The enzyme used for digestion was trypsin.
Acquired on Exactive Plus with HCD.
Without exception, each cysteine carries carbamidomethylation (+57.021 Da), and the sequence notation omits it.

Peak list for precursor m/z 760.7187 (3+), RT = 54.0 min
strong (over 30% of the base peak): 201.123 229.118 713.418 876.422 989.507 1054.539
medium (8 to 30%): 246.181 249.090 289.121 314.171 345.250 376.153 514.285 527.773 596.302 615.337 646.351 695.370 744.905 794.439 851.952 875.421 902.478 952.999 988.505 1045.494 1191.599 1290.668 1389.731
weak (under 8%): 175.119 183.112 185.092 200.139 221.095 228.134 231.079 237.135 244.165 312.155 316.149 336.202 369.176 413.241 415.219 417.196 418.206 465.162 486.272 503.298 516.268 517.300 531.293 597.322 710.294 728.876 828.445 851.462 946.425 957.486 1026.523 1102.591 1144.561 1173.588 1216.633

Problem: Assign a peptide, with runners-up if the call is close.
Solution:
  DIM(+15.99)TTDVVVVHPEDPVGDVVK	99%

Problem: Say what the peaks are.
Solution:
m/z 201.123: a(2)
m/z 1054.539: y(10)
m/z 713.418: y(7)
m/z 229.118: b(2)
m/z 1191.599: y(11)
m/z 376.153: b(3)
m/z 744.905: y(14) 2+
m/z 902.478: y(17) 2+
m/z 596.302: y(11) 2+
m/z 249.090: internal-M(+15.99)T
m/z 1290.668: y(12)
m/z 851.952: y(16) 2+
m/z 952.999: y(18) 2+
m/z 695.370: y(13) 2+
m/z 246.181: y(2)
m/z 794.439: y(15) 2+
m/z 1389.731: y(13)
m/z 345.250: y(3)
m/z 314.171: internal-DVV
m/z 527.773: y(10) 2+
m/z 312.155: b(3)-CH4SO
m/z 413.241: internal-DVVV
m/z 828.445: y(8)
m/z 231.079: internal-M(+15.99)T-H2O
m/z 1173.588: y(11)-H2O
m/z 417.196: internal-TTDV
m/z 517.300: y(5)
m/z 415.219: internal-TDVV
m/z 221.095: internal-M(+15.99)T-CO
m/z 316.149: internal-TDV
m/z 237.135: internal-VH
m/z 336.202: internal-VVH
m/z 957.486: y(9)
m/z 1026.523: y(19) 2+
m/z 465.162: internal-M(+15.99)TTD
m/z 369.176: internal-DPVG
Probable second peptide in the scan: FGVNIIGGDTVSSPR [z=2] - y(1) 175.119, b(4) 418.206, b(5) 531.293, y(6) 646.351, y(9) 875.421, y(10) 988.505